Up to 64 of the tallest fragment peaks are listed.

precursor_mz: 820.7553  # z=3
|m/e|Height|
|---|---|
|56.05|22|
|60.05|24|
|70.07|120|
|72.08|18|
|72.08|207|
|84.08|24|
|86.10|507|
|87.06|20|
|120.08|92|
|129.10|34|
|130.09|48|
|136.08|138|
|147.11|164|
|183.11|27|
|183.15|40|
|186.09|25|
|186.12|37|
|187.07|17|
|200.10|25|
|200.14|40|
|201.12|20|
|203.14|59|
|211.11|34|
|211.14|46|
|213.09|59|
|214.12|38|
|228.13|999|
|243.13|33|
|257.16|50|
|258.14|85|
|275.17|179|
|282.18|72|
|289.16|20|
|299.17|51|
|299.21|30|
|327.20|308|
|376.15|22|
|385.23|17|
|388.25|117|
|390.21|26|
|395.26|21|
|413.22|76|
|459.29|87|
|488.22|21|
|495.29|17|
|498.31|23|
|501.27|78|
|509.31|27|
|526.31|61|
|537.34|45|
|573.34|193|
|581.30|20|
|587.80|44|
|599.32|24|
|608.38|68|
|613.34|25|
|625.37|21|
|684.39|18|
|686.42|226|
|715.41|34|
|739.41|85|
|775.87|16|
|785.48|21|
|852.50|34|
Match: INVPLAMLSSSGEDM(+15.99)NVINAIQK
Conf.: 0.99
Modified residues: oxidation on M15; Molecular formula: C104H178N28O36S2; Theoretical neutral mass: 2459.2400 Da; Backbone bonds with an ion: 14 of 22; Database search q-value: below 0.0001; From protein: Dienelactone hydrolase domain-containing protein (CNAG_05638, J9W219); Measured neutral mass: 2459.244 Da
Interpreted peaks:
* 60.05 = Imm-S
* 70.07 = Imm-P
* 72.08 = Imm-V
* 84.08 = Imm-K-17
* 86.10 = Imm-L/I
* 87.06 = Imm-N
* 129.10 = y1-18
* 130.09 = y1-17
* 147.11 = y1
* 183.11 = int LS-18
* 183.15 = int PL-28
* 186.09 = int NA
* 186.12 = int NV-28
* 187.07 = int GE
* 200.14 = a2
* 201.12 = int LS
* 211.11 = b2-17
* 211.14 = int PL
* 214.12 = int NV
* 228.13 = b2
* 257.16 = y2-18
* 258.14 = y2-17
* 275.17 = y2
* 282.18 = int PLA
* 299.17 = int INA
* 299.21 = a3
* 327.20 = b3
* 388.25 = y3
* 413.22 = int PLAM
* 459.29 = y4
* 526.31 = int PLAML
* 537.34 = b5
* 573.34 = y5
* 581.30 = y10^2
* 608.38 = b6
* 613.34 = int PLAMLS
* 686.42 = y6
* 739.41 = b7
* 785.48 = y7
* 852.50 = b8

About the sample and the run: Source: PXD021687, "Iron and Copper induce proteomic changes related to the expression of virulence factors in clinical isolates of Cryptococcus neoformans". Sample origin: Cryptococcus neoformans VNI. Experimental condition: strain: clinical isolate 2807 (VNI); material: cytoplasmic protein extract of yeast cells; medium: minimal medium. Proteins were proteolysed with trypsin. Analysis was carried out on Q Exactive HF.